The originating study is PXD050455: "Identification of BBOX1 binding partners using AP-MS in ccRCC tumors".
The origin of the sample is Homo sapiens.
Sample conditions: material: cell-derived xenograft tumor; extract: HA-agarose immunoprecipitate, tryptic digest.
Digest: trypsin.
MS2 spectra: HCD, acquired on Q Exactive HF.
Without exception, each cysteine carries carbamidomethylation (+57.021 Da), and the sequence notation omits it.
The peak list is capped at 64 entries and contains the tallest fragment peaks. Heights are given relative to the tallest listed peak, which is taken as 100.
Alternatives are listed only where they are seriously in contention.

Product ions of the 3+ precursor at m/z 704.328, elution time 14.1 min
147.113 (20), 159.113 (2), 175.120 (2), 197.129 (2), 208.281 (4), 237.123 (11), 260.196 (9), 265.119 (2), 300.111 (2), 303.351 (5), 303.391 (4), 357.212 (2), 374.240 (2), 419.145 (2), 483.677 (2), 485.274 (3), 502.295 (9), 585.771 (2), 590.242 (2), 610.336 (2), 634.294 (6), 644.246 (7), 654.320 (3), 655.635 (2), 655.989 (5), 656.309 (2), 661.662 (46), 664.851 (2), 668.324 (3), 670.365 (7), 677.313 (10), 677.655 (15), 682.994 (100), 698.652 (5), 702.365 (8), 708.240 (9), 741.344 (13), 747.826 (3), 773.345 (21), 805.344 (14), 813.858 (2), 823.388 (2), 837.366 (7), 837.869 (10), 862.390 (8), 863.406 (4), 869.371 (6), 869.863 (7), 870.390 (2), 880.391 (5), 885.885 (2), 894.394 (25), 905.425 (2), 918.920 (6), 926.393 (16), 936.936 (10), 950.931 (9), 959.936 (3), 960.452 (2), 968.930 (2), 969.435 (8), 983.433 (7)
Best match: CREM[Oxidation]DEQIRLM[Oxidation]DQNLK [probable]
Explained intensity: 43%; Bonds covered: 7 of 15; Stretches of unproven order: C1-D5, Q7-M11
Interpreted peaks:
147.113: y1+
260.196: y2+
300.111: b2-NH3+
357.212: y3-NH3+
374.240: y3+
419.145: b6++
485.274: y4-NH3+
502.295: y4+
644.246: b5-CH4SO+
670.365: y11-CH4SO++
682.994: p-CH4SO+++
698.652: p-NH3+++
702.365: y11++
708.240: b5+
747.826: b11++
805.344: b12++
869.371: b13++
926.393: b14++